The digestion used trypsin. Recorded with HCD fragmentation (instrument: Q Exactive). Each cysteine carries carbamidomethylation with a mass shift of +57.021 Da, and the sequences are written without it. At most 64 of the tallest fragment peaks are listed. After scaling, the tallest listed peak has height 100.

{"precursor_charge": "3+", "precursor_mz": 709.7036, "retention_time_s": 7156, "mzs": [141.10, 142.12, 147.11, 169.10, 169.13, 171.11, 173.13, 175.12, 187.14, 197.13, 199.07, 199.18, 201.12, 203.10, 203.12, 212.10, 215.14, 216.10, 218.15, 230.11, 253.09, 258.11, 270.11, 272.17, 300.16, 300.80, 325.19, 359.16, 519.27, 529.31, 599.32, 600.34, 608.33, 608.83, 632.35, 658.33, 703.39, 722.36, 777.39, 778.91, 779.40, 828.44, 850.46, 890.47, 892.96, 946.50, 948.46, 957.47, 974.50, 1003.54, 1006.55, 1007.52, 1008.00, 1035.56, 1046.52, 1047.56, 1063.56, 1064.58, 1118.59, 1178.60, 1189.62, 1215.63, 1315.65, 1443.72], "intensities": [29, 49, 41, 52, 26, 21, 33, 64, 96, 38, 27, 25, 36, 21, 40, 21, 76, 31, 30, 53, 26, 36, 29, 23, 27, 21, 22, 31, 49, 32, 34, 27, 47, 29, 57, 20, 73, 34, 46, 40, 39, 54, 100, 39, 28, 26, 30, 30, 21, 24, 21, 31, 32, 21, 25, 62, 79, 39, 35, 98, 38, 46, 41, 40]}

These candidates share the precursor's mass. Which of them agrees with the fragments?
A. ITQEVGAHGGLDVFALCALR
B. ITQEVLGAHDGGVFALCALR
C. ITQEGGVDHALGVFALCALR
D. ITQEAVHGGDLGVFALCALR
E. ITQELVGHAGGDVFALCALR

Option B.

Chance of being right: 99%
Peak labels: 171.11: LG internal | 175.12: y1 | 187.14: a2 | 197.13: b2-H2O | 212.10: TQ-H2O internal | 215.14: b2 | 230.11: TQ internal | 253.09: HD internal | 258.11: QE internal | 325.19: b3-H2O | 359.16: TQE internal | 519.27: y4 | 632.35: y5 | 658.33: y12++ | 703.39: y6 | 722.36: y14++ | 778.91: y15++ | 828.44: y16++ | 850.46: y7 | 892.96: y17++ | 948.46: y18-NH3++ | 1006.55: y9 | 1007.52: y19++ | 1046.52: b10-H2O | 1063.56: y10 | 1178.60: b12 | 1315.65: y12 | 1443.72: y14